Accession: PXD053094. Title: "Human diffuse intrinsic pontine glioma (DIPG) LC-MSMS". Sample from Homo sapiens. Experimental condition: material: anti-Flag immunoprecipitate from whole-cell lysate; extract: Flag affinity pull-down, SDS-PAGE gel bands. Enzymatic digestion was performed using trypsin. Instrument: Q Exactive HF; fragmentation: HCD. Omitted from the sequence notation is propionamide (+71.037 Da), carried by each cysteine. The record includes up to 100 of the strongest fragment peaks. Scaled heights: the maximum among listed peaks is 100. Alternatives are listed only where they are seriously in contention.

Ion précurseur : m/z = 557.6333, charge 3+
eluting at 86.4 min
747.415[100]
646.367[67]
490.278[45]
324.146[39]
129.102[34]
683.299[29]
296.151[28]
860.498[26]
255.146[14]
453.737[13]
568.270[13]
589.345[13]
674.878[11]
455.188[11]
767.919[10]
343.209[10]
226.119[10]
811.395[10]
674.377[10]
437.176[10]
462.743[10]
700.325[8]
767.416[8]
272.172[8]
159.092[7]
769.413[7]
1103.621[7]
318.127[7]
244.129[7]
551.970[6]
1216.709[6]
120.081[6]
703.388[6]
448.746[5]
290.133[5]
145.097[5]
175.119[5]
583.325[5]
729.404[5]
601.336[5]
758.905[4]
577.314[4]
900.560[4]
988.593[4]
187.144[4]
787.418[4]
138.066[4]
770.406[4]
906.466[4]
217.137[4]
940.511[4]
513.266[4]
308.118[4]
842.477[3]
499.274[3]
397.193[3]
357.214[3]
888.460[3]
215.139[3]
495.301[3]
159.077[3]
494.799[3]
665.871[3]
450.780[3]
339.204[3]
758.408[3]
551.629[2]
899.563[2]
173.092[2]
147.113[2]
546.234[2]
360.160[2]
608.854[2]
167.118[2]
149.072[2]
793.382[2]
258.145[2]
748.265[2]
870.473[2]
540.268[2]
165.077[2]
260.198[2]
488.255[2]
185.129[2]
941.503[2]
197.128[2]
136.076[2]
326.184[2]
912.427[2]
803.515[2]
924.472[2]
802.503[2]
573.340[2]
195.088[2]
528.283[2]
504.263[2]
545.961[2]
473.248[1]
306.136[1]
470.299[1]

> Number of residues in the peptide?
Its length is 14 residues.

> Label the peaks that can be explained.
120.081 imm F
159.077 TG internal
159.092 imm W
175.119 y1
187.144 LT-28 internal
197.128 LT-18 internal
215.139 LT internal
244.129 DK internal
255.146 y2-17
258.145 TGV internal
272.172 y2
290.133 WM-28 internal
296.151 a2
306.136 b2-18
318.127 WM internal
324.146 b2
326.184 y3-17
343.209 y3
357.214 LDK internal
360.160 MLD internal
397.193 b6-18(2+)
437.176 b3-18
453.737 b7-18(2+)
455.188 b3
462.743 b7(2+)
470.299 LDKL internal
473.248 y4-17
488.255 MLDK internal
490.278 y4
494.799 y9(2+)
495.301 y9(2+) 13C
504.263 b8-18(2+)
513.266 b8(2+)
551.629 p-18(3+)
568.270 b4
589.345 y5
608.854 y11(2+)
646.367 y6
665.871 y12-17(2+)
674.377 y12(2+)
674.878 y12(2+) 13C
683.299 b5
729.404 y7-18
747.415 y7
758.408 y13-18(2+)
758.905 y13-17(2+)
767.416 y13(2+)
767.919 y13(2+) 13C
793.382 b6-18
811.395 b6
860.498 y8
906.466 b7-18
924.472 b7
988.593 y9
1103.621 y10
1216.709 y11

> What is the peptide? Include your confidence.
HWMLDKLTGVFAPR (confident)

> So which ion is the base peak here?
m/z 747.415 corresponds to y7, i.e. the last 7 residues (TGVFAPR), charge 1+.

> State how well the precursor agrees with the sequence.
Since the calculated m/z is 557.6327, the error works out to +1.1 ppm.

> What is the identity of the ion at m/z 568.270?
The peak at m/z 568.270 comes from b4, that is, the first 4 residues (HWML), charge 1+.

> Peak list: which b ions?
b2, b3, b4, b5, b6, b7 and b8.